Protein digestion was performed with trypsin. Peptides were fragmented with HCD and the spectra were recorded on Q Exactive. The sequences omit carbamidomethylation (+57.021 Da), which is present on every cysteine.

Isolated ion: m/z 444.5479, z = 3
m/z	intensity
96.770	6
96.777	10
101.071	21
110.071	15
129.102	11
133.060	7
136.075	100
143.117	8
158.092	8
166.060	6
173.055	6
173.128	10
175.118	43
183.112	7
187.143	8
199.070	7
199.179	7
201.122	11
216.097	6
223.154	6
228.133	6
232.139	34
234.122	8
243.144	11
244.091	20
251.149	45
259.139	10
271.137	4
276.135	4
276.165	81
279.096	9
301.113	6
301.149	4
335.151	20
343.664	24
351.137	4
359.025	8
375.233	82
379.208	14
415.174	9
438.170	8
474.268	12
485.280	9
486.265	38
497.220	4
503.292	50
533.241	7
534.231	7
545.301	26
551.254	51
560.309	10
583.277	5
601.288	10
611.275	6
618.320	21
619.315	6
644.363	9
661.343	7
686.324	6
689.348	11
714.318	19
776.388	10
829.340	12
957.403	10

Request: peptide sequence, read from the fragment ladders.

Precursor m/z 444.5479 at 3+ works out to 1330.622 Da neutral mass.

Reading from the C-terminal end, the y series starts at water plus a proton (19.018):
y1 175.118: +156.100 = R
y2 276.165: +101.047 = T
y3 375.233: +99.068 = V
y4 503.292: +128.059 = Q
y5 618.320: +115.028 = D
MH+ minus the last y ion: 713.31 = an unassigned stretch

b series, N-terminal residue first, counted from a proton (1.007):
b2 251.149: +250.142 = a gap that could be H + L/I
b3 379.208: +128.059 = Q
b5 551.254: +172.046 = a gap that could be D + G
b6 714.318: +163.064 = Y
b7 829.340: +115.022 = D
b8 957.403: +128.063 = Q
Gap from the last b ion to MH+ - H2O: 356.22 = an unassigned stretch

Together the steps give [250.142 Da]Q[172.046 Da]YDQVTR, with each open stretch written as its mass.

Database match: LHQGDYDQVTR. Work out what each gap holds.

Gap 250.142 -> LH (250.143)
Gap 172.046 -> GD (172.048)
Calculated mass 1330.627 Da; observed 1330.622 Da.

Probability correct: 99%
Fragment annotation: 101.071 is Q immonium, 110.071 is H immonium, 136.075 is Y immonium, 158.092 is y1-NH3, 173.055 is int GD, 173.128 is int VT-CO, 175.118 is y1, 183.112 is int VT-H2O, 201.122 is int VT, 216.097 is int DQ-CO, 223.154 is a2, 228.133 is int QV, 243.144 is y4-H2O 2+, 244.091 is int DQ, 251.149 is b2, 259.139 is y2-NH3, 276.165 is y2, 279.096 is int DY, 301.113 is int QGD, 301.149 is y5-NH3 2+, 375.233 is y3, 379.208 is b3, 415.174 is b7 2+, 438.170 is int HQGD, 485.280 is y4-H2O, 486.265 is y4-NH3, 503.292 is y4, 533.241 is b5-H2O, 534.231 is b5-NH3, 551.254 is b5, 601.288 is y5-NH3, 618.320 is y5, 686.324 is a6, 714.318 is b6, 829.340 is b7, 957.403 is b8